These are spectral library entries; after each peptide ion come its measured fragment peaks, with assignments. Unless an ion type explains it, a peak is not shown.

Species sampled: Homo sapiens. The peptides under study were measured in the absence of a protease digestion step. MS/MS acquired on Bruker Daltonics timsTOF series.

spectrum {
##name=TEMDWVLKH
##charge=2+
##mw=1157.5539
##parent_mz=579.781
#Product m/z	abundance	annotation
231.0920	5	b2
242.1840	4	int. LK
274.1160	3	int. DW-CO
302.1070	5	int. DW
333.1850	1	y5-NH3^2
344.1240	1	b3-H2O
358.1040	1	int. EMD-H2O
362.1330	5	b3
376.1100	2	int. EMD
397.2510	21	y3
401.1780	12	int. DWV
433.1490	20	int. MDW
456.2120	1	y7-NH3^2
459.1560	4	b4-H2O
477.1590	9	b4
496.3170	20	y4
514.2540	16	int. DWVL
527.3320	4	int. WVLK
529.2570	6	y8^2
532.2180	18	int. MDWV
635.2490	7	a5
663.2360	6	b5
682.3950	35	y5
744.2920	4	b6-H2O
762.3140	7	b6
779.4060	5	y6-H2O
797.4210	60	y6
910.4390	2	y7-H2O
928.4620	84	y7
1003.4680	2	b8
1039.4840	15	y8-H2O
1057.5081	9	y8
1158.5540	100	prec
}
Confidence in the match: very high

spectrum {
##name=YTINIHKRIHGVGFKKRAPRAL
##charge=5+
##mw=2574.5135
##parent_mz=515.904
#Product m/z	abundance	annotation
265.1080	2	b2
470.3020	2	y8^2
666.3990	4	y6-NH3
794.4990	3	y7-NH3
1143.6890	7	y10
1299.7860	9	y12
1436.8330	7	y13
1549.9180	8	y14
1817.1010	10	y16-NH3
1834.1250	22	y16
1954.1390	14	y17-NH3
1971.1770	64	y17
2084.2729	32	y18
2198.3120	100	y19
2311.4021	28	y20
2412.4419	42	y21
}
Confidence in the match: very high